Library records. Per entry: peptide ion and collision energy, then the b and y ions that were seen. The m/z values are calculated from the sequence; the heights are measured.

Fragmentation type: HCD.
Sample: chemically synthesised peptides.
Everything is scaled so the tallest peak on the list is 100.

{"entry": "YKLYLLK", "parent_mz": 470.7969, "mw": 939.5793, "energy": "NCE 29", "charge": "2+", "ions": [[147.113, 48, "y1"], [260.197, 25, "y2"], [292.166, 22, "b2"], [373.281, 16, "y3"], [389.265, 17, "y6++"], [405.250, 10, "b3"], [536.344, 30, "y4"], [568.313, 3, "b4"], [649.428, 100, "y5"], [681.397, 10, "b5"], [777.523, 34, "y6"], [794.481, 6, "b6"]]}

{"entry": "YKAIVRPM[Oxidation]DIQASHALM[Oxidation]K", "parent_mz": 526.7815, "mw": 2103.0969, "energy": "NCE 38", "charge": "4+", "ions": [[147.113, 100, "y1"], [292.166, 65, "b2"], [294.148, 59, "y2"], [301.157, 8, "y8+++"], [308.168, 33, "y5++"], [351.684, 22, "y6++"], [363.203, 30, "b3"], [387.202, 7, "y7++"], [407.232, 55, "y3"], [478.269, 65, "y4"], [507.774, 8, "y9++"], [543.613, 9, "y14+++"], [545.789, 13, "b9++"], [565.287, 8, "y10++"], [581.308, 10, "y15+++"], [602.331, 19, "b10++"], [604.326, 7, "b16+++"], [604.987, 20, "y16+++"], [666.361, 14, "b11++"], [687.331, 9, "y12++"], [701.879, 8, "b12++"], [702.360, 51, "y6"], [745.395, 9, "b13++"], [773.397, 56, "y7"], [814.916, 20, "y14++"], [901.456, 15, "y8"], [906.977, 9, "y16++"], [1129.567, 8, "y10"]]}

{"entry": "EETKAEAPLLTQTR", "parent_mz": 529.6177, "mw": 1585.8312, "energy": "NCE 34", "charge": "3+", "ions": [[175.119, 9, "y1"], [253.140, 2, "y4++"], [259.092, 3, "b2"], [276.167, 7, "y2"], [309.682, 1, "y5++"], [404.225, 17, "y3"], [414.751, 7, "y7++"], [428.706, 4, "b8++"], [488.235, 4, "b4"], [505.273, 92, "y4"], [559.272, 3, "b5"], [618.357, 100, "y5"], [688.315, 3, "b6"], [731.441, 26, "y6"], [759.352, 20, "b7"], [828.494, 16, "y7"], [899.531, 1, "y8"], [969.489, 10, "b9"], [1028.573, 1, "y9"], [1099.611, 1, "y10"]]}

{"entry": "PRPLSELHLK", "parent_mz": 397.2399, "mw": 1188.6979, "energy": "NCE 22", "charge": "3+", "ions": [[147.113, 33, "y1"], [199.132, 12, "y3++"], [232.653, 32, "b4++"], [254.161, 50, "b2"], [255.674, 53, "y4++"], [260.197, 35, "y2"], [276.169, 61, "b5++"], [320.195, 12, "y5++"], [340.690, 54, "b6++"], [351.214, 5, "b3"], [363.711, 37, "y6++"], [464.298, 59, "b4"], [465.761, 100, "b8++"], [468.779, 44, "y8++"], [510.340, 82, "y4"], [522.303, 34, "b9++"], [546.830, 29, "y9++"], [551.330, 27, "b5"], [639.382, 52, "y5"], [680.373, 70, "b6"], [726.414, 53, "y6"], [793.457, 34, "b7"], [839.499, 4, "y7"], [930.516, 2, "b8"], [936.551, 1, "y8"]]}

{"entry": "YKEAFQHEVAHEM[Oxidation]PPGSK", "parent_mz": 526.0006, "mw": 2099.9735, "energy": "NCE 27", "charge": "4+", "ions": [[147.113, 11, "y1"], [292.166, 17, "b2"], [381.179, 5, "y7++"], [421.208, 5, "b3"], [445.543, 5, "y12+++"], [452.719, 12, "b7++"], [485.227, 7, "y9++"], [485.272, 11, "y5"], [490.565, 12, "b12+++"], [534.761, 8, "y10++"], [539.577, 17, "b13+++"], [560.931, 15, "y15+++"], [599.282, 24, "y11++"], [602.293, 8, "b10++"], [603.946, 100, "y16+++"], [604.279, 91, "b15+++"], [632.307, 9, "y6"], [639.314, 6, "b5"], [646.644, 38, "y17+++"], [667.812, 23, "y12++"], [670.823, 14, "b11++"], [731.841, 9, "y13++"], [761.350, 7, "y7"], [808.862, 10, "b13++"], [857.388, 6, "b14++"], [905.415, 6, "y16++"]]}

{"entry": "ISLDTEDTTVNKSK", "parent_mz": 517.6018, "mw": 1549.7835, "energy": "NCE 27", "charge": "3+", "ions": [[147.113, 8, "y1"], [201.123, 22, "b2"], [234.145, 4, "y2"], [288.179, 2, "y5++"], [476.283, 4, "y4"], [511.262, 10, "y9++"], [561.786, 20, "y10++"], [575.351, 2, "y5"], [619.299, 27, "y11++"], [675.841, 64, "y12++"], [719.357, 100, "y13++"], [777.446, 6, "y7"], [892.473, 7, "y8"], [1021.516, 4, "y9"], [1237.591, 4, "y11"]]}

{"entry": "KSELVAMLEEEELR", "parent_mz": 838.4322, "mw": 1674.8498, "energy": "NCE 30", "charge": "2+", "ions": [[175.119, 14, "y1"], [216.134, 9, "b2"], [288.203, 17, "y2"], [345.177, 10, "b3"], [417.246, 6, "y3"], [458.261, 16, "b4"], [546.288, 7, "y4"], [557.329, 32, "b5"], [628.366, 14, "b6"], [675.331, 12, "y5"], [759.407, 11, "b7"], [804.373, 20, "y6"], [872.491, 6, "b8"], [917.457, 33, "y7"], [1001.534, 4, "b9"], [1048.498, 44, "y8"], [1119.535, 100, "y9"], [1130.576, 2, "b10"], [1218.604, 41, "y10"], [1331.688, 12, "y11"], [1388.661, 3, "b12"], [1460.730, 6, "y12"], [1547.762, 5, "y13"]]}

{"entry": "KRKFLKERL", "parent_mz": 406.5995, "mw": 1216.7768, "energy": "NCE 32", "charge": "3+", "ions": [[132.102, 2, "y1"], [209.126, 2, "y3++"], [273.174, 5, "y4++"], [280.687, 9, "b4++"], [285.203, 9, "b2"], [288.203, 14, "y2"], [329.716, 5, "y5++"], [337.229, 12, "b5++"], [403.250, 3, "y6++"], [413.298, 11, "b3"], [417.246, 56, "y3"], [467.298, 2, "y7++"], [545.341, 100, "y4"], [545.348, 100, "y8++"], [560.367, 8, "b4"], [658.425, 23, "y5"], [673.451, 11, "b5"], [805.493, 4, "y6"], [933.588, 3, "y7"]]}

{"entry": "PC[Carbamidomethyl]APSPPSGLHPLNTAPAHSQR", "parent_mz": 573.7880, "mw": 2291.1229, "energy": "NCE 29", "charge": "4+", "ions": [[175.119, 6, "y1"], [258.091, 61, "b2"], [264.138, 13, "y4++"], [299.656, 2, "y5++"], [303.178, 3, "y2"], [329.128, 57, "b3"], [348.183, 52, "y6++"], [383.701, 3, "y7++"], [390.210, 13, "y3"], [397.879, 5, "y11+++"], [426.181, 2, "b4"], [443.565, 5, "y12+++"], [481.260, 2, "y13+++"], [491.247, 4, "y9++"], [500.267, 4, "y14+++"], [513.213, 23, "b5"], [527.268, 17, "y4"], [529.278, 2, "y15+++"], [547.789, 3, "y10++"], [551.261, 13, "b11++"], [561.629, 6, "y16+++"], [593.980, 100, "y17+++"], [596.315, 37, "y11++"], [598.306, 11, "y5"], [622.990, 9, "y18+++"], [655.341, 37, "y19+++"], [656.329, 13, "b13++"], [664.845, 7, "y12++"], [679.020, 17, "y20+++"], [695.358, 82, "y6"], [713.351, 15, "b14++"], [732.364, 3, "y21+++"], [763.875, 11, "b15++"], [766.395, 6, "y7"], [793.413, 4, "y15++"], [799.393, 7, "b16++"], [841.940, 21, "y16++"], [867.443, 4, "y8"], [883.438, 4, "b18++"], [890.466, 17, "y17++"], [933.982, 12, "y18++"], [964.456, 6, "b10"], [981.486, 4, "y9"], [982.508, 7, "y19++"], [1191.623, 5, "y11"]]}

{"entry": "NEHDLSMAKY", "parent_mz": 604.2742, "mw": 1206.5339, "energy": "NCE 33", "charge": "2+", "ions": [[182.081, 100, "y1"], [310.176, 63, "y2"], [381.152, 32, "b3"], [381.213, 21, "y3"], [482.731, 33, "y8++"], [496.179, 47, "b4"], [609.263, 50, "b5"], [696.295, 44, "b6"], [898.372, 46, "b8"], [964.456, 23, "y8"]]}

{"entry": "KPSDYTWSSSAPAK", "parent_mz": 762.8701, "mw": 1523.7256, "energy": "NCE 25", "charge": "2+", "ions": [[147.113, 9, "y1"], [226.155, 36, "b2"], [315.203, 100, "y3"], [386.240, 9, "y4"], [428.214, 26, "b4"], [473.272, 4, "y5"], [591.277, 6, "b5"], [647.336, 16, "y7"], [689.817, 20, "b13++"], [692.325, 6, "b6"], [698.823, 87, "y13++"], [833.415, 16, "y8"], [878.404, 7, "b7"], [934.463, 17, "y9"], [1097.526, 27, "y10"], [1210.537, 57, "b11"], [1212.553, 6, "y11"], [1299.585, 37, "y12"], [1378.627, 7, "b13"], [1396.638, 34, "y13"]]}